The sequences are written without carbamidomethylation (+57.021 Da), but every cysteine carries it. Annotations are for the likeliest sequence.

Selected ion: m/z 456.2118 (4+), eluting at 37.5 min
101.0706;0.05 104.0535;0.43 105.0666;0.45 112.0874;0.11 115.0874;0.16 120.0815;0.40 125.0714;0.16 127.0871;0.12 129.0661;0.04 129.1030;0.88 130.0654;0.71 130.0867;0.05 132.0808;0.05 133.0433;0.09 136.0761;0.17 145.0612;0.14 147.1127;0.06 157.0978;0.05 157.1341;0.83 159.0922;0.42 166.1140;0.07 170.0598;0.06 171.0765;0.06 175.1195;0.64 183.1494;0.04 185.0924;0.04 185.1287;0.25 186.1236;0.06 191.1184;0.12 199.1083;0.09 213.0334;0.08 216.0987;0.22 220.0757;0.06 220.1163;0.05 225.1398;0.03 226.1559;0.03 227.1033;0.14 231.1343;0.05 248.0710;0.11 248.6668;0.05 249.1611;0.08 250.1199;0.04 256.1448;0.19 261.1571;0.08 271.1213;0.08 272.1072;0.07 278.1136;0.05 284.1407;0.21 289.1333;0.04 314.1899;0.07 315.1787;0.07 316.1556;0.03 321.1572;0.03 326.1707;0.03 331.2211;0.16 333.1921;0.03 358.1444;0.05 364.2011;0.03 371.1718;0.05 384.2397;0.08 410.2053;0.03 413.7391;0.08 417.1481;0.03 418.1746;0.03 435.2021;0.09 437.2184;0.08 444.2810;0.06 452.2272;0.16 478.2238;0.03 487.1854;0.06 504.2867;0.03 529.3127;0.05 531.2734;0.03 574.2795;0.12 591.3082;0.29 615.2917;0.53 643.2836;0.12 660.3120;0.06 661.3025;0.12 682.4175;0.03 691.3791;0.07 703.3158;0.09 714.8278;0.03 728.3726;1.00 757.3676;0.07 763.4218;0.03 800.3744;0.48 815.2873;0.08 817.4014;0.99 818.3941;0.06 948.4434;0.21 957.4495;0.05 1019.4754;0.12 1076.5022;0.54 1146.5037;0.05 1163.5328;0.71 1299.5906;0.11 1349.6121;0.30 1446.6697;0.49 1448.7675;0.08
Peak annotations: y1 at 175.1195 | y2 at 331.2211 | y2++ at 166.1140 | y4 at 591.3082 | y6 at 817.4014 | y7 at 948.4434 | y8 at 1019.4754 | y9 at 1076.5022 | y10 at 1163.5328 | y11 at 1349.6121 | y12 at 1446.6697 | b2 at 248.0710 | y4-NH3 at 574.2795 | y5-NH3 at 703.3158 | y6-NH3 at 800.3744 | y10-NH3 at 1146.5037 | y12-H2O++ at 714.8278 | a2 at 220.0757 | internal SGA at 216.0987 | internal MPE at 358.1444 | internal PWS at 371.1718 | internal PEME at 487.1854 | Imm-M at 104.0535 | Imm-R-NH3 at 112.0874 | Imm-C(cam) at 133.0433 | Imm-W at 159.0922
Proposed peptide: SCKPWSGAMPEMERR
Confidence: firm, 99%
Other contenders: none
Elemental formula: C75H120N24O23S3
Precursor mass error: +3.3 ppm
Share of listed intensity explained: 41%
Bond coverage: 11 of 14
Protein: 2-hydroxyacyl-CoA dehydratase subunit D (fldB, A0A0B7GS50)
Position in protein: 356-370
Observed mass: 1820.818 Da
Order taken from the database: S1-C2, P10-E11, M12-E13

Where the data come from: Recorded for this sample: material: cell pellet. Digestion: trypsin. Acquisition instrument: Q Exactive.